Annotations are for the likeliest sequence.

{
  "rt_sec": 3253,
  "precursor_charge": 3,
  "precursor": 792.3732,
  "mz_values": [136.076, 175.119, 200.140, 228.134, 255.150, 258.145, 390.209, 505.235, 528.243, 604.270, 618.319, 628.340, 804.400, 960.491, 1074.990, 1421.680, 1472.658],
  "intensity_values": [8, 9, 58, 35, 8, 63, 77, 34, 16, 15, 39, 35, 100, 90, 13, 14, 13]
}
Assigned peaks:
175.12 → y1
390.21 → y4
505.24 → y5
618.32 → y6
804.40 → y7
960.49 → y9
1421.68 → y13
228.13 → b2
528.24 → b10²⁺
200.14 → a2
258.15 → int. TVG
Ranked matches: {"[Carbamidomethyl]-VASEQSSHATC[Carbamidomethyl]TVGVWIDAGSR": "long shot, 35%", "another sequence or form": "likely, 65%"}
Observed mass: 2374.098 Da

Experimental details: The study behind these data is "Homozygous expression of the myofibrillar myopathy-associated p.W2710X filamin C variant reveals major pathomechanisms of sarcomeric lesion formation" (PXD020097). The sample was obtained from Mus musculus. Conditions of this sample: material: soleus muscle fiber sarcoplasm, laser-microdissected; extract: tryptic digest. Protease for the digest: trypsin. Mass spectrometer: Q Exactive.